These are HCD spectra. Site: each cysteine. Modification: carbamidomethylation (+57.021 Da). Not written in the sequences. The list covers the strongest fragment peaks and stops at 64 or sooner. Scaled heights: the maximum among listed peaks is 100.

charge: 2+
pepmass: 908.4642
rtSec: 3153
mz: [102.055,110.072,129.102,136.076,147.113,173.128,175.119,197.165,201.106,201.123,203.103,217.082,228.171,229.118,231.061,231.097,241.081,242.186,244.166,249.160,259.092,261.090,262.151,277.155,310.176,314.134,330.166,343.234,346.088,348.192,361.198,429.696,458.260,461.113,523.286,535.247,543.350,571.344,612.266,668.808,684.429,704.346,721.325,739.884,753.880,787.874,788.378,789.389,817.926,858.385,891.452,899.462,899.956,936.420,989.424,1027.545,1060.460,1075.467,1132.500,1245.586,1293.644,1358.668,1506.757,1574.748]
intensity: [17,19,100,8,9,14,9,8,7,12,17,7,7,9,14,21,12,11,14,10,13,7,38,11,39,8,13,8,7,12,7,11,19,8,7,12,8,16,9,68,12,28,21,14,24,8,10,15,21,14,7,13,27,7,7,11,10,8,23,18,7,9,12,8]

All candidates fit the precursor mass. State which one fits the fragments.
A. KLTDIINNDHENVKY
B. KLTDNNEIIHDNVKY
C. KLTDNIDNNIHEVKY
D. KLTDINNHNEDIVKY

Candidate A.

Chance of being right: 0.99
Marked peaks: 102.055: imm. E, 110.072: imm. H, 136.076: imm. Y, 242.186: b2, 310.176: y2, 330.166: int(LTD), 343.234: b3, 458.260: b4, 523.286: y4, 543.350: a5, 571.344: b5, 684.429: b6, 704.346: b12++, 753.880: b13++, 787.874: y13++, 788.378: y13++ iso1, 789.389: y6, 817.926: b14++, 899.462: prec-H2O++, 899.956: prec-NH3++, 1027.545: b9, 1132.500: y9, 1245.586: y10, 1293.644: b11, 1358.668: y11, 1506.757: b13, 1574.748: y13